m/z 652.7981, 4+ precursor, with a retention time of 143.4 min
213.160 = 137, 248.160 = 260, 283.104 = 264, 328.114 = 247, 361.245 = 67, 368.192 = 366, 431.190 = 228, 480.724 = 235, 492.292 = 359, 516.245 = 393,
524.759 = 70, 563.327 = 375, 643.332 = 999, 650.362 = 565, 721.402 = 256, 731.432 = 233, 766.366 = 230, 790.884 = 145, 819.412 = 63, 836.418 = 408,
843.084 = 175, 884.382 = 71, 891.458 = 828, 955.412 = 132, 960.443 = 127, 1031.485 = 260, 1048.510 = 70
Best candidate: SAAHGHWNVAWNDNPDDASAAFVR
Probability correct: 0.90
PTMs: none | Precursor mass error: -0.2 ppm | Matched intensity: 48% | Backbone bonds with an ion: 9 of 23 | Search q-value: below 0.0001 | Protein: Bacterial virulence domain-containing protein (PP_1201, Q88NK6) | Protein positions: 159-182 | Taxon: Pseudomonas putida | Measured neutral mass: 2607.163 Da | Residues the ladder does not order: S1-N8, W11-N14, P15-D16, A21-R24
Peak annotations: y4 492.292 | y5 563.327 | y6 650.362 | y7 721.402 | y8 836.418 | y10 1048.510 | y10++ 524.759 | b8++ 431.190 | b9 960.443 | b9++ 480.724 | b10 1031.485 | b10++ 516.245 | y8-NH3 819.412 | internal-PDD 328.114

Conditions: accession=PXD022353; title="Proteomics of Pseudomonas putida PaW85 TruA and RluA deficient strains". Sample species: Pseudomonas putida KT2440. The sample: strain: PaW85 (KT2440 isogenic); material: whole cells; genotype: wild type; medium: M9 glucose + casamino acids; time: mid-log phase. Proteolytic enzyme: trypsin. The mass spectrometer used for acquisition was LTQ Orbitrap XL.